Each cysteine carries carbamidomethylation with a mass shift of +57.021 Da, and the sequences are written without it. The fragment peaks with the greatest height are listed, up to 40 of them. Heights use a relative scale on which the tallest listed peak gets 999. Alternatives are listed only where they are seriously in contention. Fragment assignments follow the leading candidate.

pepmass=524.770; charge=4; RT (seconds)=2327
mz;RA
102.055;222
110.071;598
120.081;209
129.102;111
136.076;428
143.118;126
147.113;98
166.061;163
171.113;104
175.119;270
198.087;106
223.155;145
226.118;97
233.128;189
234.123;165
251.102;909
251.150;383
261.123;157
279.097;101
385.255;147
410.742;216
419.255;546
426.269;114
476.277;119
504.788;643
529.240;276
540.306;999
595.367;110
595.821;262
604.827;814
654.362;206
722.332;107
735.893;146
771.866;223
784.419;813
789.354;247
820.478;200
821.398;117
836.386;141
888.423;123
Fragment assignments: Imm-E = 102.055, Imm-H = 110.071, Imm-Y = 136.076, y1 = 175.119, internal LH-CO = 223.155, internal PQ = 226.118, internal PY-CO = 233.128, a2 = 251.102, internal LH = 251.150, internal PY = 261.123, b2 = 279.097, y3 = 385.255, y7-NH3++ = 410.742, y7++ = 419.255, y8++ = 476.277, y9++ = 504.788, b4 = 529.240, y10++ = 540.306, y5-NH3 = 595.367, y11-H2O++ = 595.821, y11++ = 604.827, y12++ = 654.362, y13++ = 735.893, y14++ = 784.419, b6 = 789.354, y7-NH3 = 820.478, b7 = 888.423
Best match: DYLHPYVEAGNPQARPLR, probability 99%
Calculated mass: 2095.0599 Da | Intensity explained: 84% | Cleavages seen: 11 of 17 | Organism: Homo sapiens | Order taken from the database: D1-Y2, L3-H4, P12-R15, P16-L17

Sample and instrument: Taxonomy: Homo sapiens. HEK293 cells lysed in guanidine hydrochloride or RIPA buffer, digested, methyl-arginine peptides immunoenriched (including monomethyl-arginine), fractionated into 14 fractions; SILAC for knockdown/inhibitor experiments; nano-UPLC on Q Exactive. Conditions of this sample: strain: HEK293; material: cells; extract: total proteome; method: SILAC labelling; fraction: 07. Digestion was done with trypsin. Ion dissociation was performed by HCD.